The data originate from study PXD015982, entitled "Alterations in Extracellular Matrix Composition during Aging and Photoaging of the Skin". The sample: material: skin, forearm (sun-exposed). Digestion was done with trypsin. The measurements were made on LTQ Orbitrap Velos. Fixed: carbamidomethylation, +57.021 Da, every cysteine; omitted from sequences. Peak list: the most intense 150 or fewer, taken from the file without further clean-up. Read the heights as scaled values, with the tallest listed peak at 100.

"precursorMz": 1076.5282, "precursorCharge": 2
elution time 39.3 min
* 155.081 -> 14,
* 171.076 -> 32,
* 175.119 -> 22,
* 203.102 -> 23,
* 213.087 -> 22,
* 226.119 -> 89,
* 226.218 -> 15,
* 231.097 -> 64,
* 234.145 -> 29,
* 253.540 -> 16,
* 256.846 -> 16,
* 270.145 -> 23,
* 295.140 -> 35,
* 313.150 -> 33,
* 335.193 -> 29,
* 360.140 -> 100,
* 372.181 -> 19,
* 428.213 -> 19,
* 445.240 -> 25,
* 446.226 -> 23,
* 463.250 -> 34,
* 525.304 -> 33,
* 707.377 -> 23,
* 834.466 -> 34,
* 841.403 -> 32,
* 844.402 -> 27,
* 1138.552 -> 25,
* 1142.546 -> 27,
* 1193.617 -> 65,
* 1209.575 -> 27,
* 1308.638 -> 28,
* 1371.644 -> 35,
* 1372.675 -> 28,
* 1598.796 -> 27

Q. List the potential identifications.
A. TEELNKEVASNTEMIQTSK
Confidence: 0.99

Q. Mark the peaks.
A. b3 (360.140) | b2 (231.097) | y4 (463.250) | y3 (335.193) | y2 (234.145) | y12 (1308.638) | b7 (844.402) | y11 (1209.575) | y4-H2O (445.240) | y10 (1138.552) | y4-NH3 (446.226) | y6 (707.377) | a2 (203.102) | b2-H2O (213.087)

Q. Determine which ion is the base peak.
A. m/z 360.140 corresponds to b3, i.e. the first 3 residues (TEE), charge 1+.